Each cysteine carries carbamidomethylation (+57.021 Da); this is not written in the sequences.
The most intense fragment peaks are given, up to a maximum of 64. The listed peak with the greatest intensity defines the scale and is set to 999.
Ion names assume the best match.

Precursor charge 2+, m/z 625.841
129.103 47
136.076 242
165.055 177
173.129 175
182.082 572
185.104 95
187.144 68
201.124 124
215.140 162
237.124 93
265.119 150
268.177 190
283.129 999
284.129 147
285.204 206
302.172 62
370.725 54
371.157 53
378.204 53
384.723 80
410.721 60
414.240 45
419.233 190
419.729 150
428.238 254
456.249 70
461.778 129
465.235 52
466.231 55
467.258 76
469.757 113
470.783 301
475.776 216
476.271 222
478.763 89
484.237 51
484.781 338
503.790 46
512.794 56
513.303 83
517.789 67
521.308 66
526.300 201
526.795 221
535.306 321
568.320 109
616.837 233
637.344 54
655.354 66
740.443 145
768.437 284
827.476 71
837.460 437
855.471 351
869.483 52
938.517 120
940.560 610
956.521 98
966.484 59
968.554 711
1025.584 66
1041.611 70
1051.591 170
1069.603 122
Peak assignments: {"283.129": "y2", "968.554": "b9", "940.560": "a9", "182.082": "y1", "837.460": "b8-H2O", "855.471": "b8", "484.781": "b9²⁺", "535.306": "b10²⁺", "768.437": "b7", "428.238": "b8²⁺", "136.076": "imm Y", "616.837": "parent-H2O²⁺", "476.271": "b9-NH3²⁺", "526.795": "b10-NH3²⁺", "475.776": "b9-H2O²⁺", "285.204": "b2", "526.300": "b10-H2O²⁺", "419.233": "b8-H2O²⁺", "268.177": "b2-NH3", "173.129": "internal SL-CO", "1051.591": "b10-H2O", "215.140": "internal LT", "419.729": "b8-NH3²⁺", "265.119": "y2-H2O", "740.443": "a7", "201.124": "internal SL", "1069.603": "b10", "568.320": "b5", "384.723": "b7²⁺", "827.476": "a8", "1041.611": "a10", "187.144": "internal LT-CO", "655.354": "b6", "302.172": "internal SLT", "966.484": "y9", "637.344": "b6-H2O", "371.157": "internal PGES", "378.204": "y3-H2O", "465.235": "y4-H2O", "484.237": "internal PGESL"}
Candidate sequences:
* KRPGESLSLTY 99%
Elemental formula: C55H91N15O18
Monoisotopic mass: 1249.6667 Da
Organism: Segatella baroniae

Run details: Biological source: Segatella baroniae B14. Experimental condition: strain: B14; material: cells; medium: M2-B. The proteins underwent trypsin digestion. Note that the data were acquired on Q Exactive HF with HCD fragmentation.